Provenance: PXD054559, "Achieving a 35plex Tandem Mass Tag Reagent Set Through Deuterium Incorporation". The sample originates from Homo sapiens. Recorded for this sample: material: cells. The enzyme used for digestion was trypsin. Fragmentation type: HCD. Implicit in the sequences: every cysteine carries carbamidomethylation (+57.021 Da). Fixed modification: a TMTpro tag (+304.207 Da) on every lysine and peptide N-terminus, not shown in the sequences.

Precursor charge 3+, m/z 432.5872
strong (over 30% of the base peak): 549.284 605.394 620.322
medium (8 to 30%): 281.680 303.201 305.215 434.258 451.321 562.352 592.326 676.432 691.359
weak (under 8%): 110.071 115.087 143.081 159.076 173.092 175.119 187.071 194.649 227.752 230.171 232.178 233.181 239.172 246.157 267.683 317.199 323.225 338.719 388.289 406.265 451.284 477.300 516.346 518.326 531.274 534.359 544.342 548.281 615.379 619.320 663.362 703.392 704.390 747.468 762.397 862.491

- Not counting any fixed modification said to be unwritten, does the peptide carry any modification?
  Yes, dehydration on T6.

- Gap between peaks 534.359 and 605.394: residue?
  Here the gap is 71.035, a match for alanine (A) with its residue mass of 71.037.

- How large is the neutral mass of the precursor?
  1294.740 Da, the result of (m/z minus 1.00728) times 3.

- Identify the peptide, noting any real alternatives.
  EDAAAT[-18.0106]K (probable, 90%)

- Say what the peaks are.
  451.321 (y1), 534.359 (y2), 267.683 (y2^2), 605.394 (y3), 303.201 (y3^2), 676.432 (y4), 338.719 (y4^2), 747.468 (y5), 862.491 (y6), 434.258 (b1), 549.284 (b2), 620.322 (b3), 691.359 (b4), 762.397 (b5), 516.346 (y2-H2O), 531.274 (b2-H2O), 406.265 (a1), 592.326 (a3), 663.362 (a4), 115.087 (int(AA-CO)), 143.081 (int(AA)), 159.076 (int(DA-CO)), 187.071 (int(DA)), 305.215 (intact tag)